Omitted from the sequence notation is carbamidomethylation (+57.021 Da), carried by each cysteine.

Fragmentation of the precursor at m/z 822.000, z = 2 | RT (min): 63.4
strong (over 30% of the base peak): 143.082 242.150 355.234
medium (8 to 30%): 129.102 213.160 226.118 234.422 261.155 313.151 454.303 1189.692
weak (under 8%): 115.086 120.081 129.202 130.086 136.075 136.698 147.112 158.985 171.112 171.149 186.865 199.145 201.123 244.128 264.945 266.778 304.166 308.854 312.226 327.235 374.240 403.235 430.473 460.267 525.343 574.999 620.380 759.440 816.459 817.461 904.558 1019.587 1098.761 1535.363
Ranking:
* (carb)-VVLVAVDKGVFVLNK [very high, 99%]
Mods: carbamylation on the N-terminus
Backbone bonds with an ion: 11 of 14
Taxon: Homo sapiens
Precursor neutral mass: 1641.985 Da
Order not shown by the fragments: K8-V10, F11-V12
Peak assignments: 115.086 is a1, 120.081 is Imm-F, 129.102 is y1-H2O, 130.086 is y1-NH3, 143.082 is b1, 147.112 is y1, 171.112 is internal-VA, 213.160 is internal-VL, 242.150 is b2, 244.128 is y2-NH3, 261.155 is y2, 304.166 is internal-GVF, 312.226 is internal-VLV, 327.235 is a3, 355.234 is b3, 374.240 is y3, 403.235 is internal-GVFV, 454.303 is b4, 525.343 is b5, 620.380 is y5, 759.440 is y7-NH3, 904.558 is y8, 1019.587 is y9, 1189.692 is y11

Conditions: Sample from Homo sapiens. Conditions of this sample: material: lung tissue; clinical group: lung squamous cell carcinoma tumor; method: label-free LC-MS/MS, Q Exactive, basic reversed-phase fractionation; fraction: bRPLC fraction 06. Enzyme: trypsin. Dissociation method: HCD.